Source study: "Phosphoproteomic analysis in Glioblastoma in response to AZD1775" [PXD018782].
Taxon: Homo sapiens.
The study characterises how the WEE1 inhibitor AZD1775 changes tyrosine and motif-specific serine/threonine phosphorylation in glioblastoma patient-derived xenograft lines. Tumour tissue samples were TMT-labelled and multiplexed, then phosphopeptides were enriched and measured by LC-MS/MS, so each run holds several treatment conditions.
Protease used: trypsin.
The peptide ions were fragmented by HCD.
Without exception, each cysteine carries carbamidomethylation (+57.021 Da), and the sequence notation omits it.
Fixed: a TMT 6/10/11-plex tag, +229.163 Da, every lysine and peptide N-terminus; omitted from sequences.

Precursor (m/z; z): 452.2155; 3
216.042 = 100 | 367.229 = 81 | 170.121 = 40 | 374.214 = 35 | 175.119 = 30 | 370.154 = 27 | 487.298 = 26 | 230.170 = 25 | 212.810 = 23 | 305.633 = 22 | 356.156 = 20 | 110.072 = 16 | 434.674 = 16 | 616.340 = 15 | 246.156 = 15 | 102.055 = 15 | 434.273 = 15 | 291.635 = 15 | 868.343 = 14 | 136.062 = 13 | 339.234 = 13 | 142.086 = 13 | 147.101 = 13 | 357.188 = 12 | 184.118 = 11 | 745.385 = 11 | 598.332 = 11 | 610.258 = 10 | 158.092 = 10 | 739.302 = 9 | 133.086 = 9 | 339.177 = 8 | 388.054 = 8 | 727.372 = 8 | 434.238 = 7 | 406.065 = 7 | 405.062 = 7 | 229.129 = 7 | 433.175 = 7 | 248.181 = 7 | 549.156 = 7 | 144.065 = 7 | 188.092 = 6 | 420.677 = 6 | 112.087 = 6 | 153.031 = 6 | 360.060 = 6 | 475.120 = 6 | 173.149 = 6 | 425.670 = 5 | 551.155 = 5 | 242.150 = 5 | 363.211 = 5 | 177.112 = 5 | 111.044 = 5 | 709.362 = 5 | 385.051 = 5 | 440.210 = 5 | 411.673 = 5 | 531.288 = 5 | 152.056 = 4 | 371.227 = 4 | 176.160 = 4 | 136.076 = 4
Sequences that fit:
* HY(ph)EELQAR (secure, 99%)
Formula: C53[13C]4H89N15[15N]O20P | Calculated mass: 1353.6281 Da | Matched intensity: 64% | Bond coverage: 7 of 7 | Taxon: Homo sapiens | Observed mass: 1353.625 Da | Order not shown by the fragments: none
Fragment annotation: [(102.055, "imm E"), (110.072, "imm H"), (112.087, "imm R-NH3"), (136.076, "imm Y"), (158.092, "y(1)-NH3"), (175.119, "y(1)"), (184.118, "b(1) 2+"), (216.042, "imm Y(ph)"), (229.129, "y(2)-NH3"), (230.170, "intact tag"), (242.150, "int. LQ"), (246.156, "y(2)"), (305.633, "b(2) 2+"), (339.234, "a(1)"), (357.188, "y(3)-NH3"), (367.229, "b(1)"), (370.154, "b(3) 2+"), (374.214, "y(3)"), (425.670, "b(4)-H2O 2+"), (434.674, "b(4) 2+"), (487.298, "y(4)"), (598.332, "y(5)-H2O"), (610.258, "b(2)"), (616.340, "y(5)"), (727.372, "y(6)-H2O"), (739.302, "b(3)"), (745.385, "y(6)"), (868.343, "b(4)")]